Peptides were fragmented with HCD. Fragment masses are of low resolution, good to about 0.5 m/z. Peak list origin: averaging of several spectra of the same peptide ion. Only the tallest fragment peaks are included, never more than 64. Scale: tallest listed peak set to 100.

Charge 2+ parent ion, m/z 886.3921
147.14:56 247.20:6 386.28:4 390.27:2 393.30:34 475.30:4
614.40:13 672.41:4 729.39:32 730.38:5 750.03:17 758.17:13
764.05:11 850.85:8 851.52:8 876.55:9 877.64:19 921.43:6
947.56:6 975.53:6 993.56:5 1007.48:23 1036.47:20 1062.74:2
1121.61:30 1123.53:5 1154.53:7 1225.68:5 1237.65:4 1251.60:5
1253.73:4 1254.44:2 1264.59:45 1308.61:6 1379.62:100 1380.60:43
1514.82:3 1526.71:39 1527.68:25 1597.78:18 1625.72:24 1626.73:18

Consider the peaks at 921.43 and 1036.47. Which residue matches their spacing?
Observed 115.04, residue mass 115.03, matched to aspartate (D).

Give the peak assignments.
y1 at 147.14, y3 at 393.30, y7 at 851.52, y8 at 1007.48, y10 at 1121.61, y13 at 1514.82, y13^2+ at 758.17, y15^2+ at 850.85, b9 at 921.43, b10 at 1036.47, b12 at 1264.59, b13 at 1379.62, b14 at 1526.71, b14^2+ at 764.05, b15 at 1625.72, a15 at 1597.78, prec-H2O^2+ at 877.64, b13 isotope at 1380.60, b14 isotope at 1527.68

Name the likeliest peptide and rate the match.
1. AGEDYDGGRDLDDFVK, 0.99

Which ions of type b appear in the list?
b9, b10, b12, b13, b14 and b15.